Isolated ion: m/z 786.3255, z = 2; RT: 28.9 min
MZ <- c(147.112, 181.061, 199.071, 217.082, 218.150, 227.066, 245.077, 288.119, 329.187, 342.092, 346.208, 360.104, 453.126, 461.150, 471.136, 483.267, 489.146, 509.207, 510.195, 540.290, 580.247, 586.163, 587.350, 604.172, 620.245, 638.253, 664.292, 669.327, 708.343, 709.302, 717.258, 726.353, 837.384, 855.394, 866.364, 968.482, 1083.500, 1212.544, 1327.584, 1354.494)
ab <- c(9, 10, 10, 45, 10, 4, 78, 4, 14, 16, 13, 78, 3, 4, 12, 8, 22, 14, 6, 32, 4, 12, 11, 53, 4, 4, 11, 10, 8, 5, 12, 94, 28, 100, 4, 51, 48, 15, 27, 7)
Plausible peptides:
* DEDEDIEGEGHQAK (firm)
Mods: none; Molecular formula: C62H94N18O30; Precursor error: -1.2 ppm; Explained intensity: 90%; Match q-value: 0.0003; Observed mass: 1570.636 Da
Peaks accounted for:
147.112: y1
217.082: a2
218.150: y2
227.066: b2-H2O
245.077: b2
342.092: b3-H2O
346.208: y3
360.104: b3
461.150: a4
471.136: b4-H2O
483.267: y4
489.146: b4
540.290: y5
586.163: b5-H2O
604.172: b5
664.292: y12 2+
669.327: y6
708.343: y7-H2O
717.258: b6
726.353: y7
837.384: y8-H2O
855.394: y8
968.482: y9
1083.500: y10
1212.544: y11
1327.584: y12
1354.494: b12

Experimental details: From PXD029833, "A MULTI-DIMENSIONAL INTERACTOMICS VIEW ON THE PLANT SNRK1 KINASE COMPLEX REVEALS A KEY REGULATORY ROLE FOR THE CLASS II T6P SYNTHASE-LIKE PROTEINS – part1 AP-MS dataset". The sample was prepared from Arabidopsis thaliana. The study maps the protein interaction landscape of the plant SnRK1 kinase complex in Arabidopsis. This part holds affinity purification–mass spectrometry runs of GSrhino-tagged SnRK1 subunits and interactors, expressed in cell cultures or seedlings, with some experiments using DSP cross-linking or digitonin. Cleaved with trypsin.